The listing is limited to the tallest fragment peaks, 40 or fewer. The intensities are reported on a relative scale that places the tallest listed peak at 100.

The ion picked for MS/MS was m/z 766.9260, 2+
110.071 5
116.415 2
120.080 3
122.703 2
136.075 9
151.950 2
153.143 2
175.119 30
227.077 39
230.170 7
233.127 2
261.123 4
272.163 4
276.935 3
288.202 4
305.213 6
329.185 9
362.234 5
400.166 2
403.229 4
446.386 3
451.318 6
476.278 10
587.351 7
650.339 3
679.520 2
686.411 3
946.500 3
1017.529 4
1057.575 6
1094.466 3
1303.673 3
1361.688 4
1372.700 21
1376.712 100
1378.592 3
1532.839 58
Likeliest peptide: [+304.2071]-GNPLMEAILDR
Estimated confidence: near certain, 99%
Modifications: a TMTpro tag on the N-terminus
Calculated mass: 1531.8353 Da
Precursor mass error: +1.4 ppm
Explained intensity: 35%
Cleavages seen: 7 of 10
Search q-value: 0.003
Stretches of unproven order: P3-L4, M5-E6, L9-D10
Assignments:
110.071 5 unknown
116.415 2 unknown
120.080 3 unknown
122.703 2 unknown
136.075 9 unknown
151.950 2 unknown
153.143 2 unknown
175.119 30 y1
227.077 39 unknown
230.170 7 unknown
233.127 2 unknown
261.123 4 unknown
272.163 4 unknown
276.935 3 unknown
288.202 4 unknown
305.213 6 whole tag
329.185 9 unknown
362.234 5 b1
400.166 2 unknown
403.229 4 y3
446.386 3 unknown
451.318 6 unknown
476.278 10 b2
587.351 7 y5
650.339 3 unknown
679.520 2 unknown
686.411 3 b4
946.500 3 b6
1017.529 4 b7
1057.575 6 y9
1094.466 3 unknown
1303.673 3 unknown
1361.688 4 unknown
1372.700 21 unknown
1376.712 100 unknown
1378.592 3 unknown
1532.839 58 p

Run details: Digested with trypsin. Source instrument: Orbitrap Exploris 480. Multiply charged fragments may be listed at their singly charged m/z, since the data were charge-deconvoluted.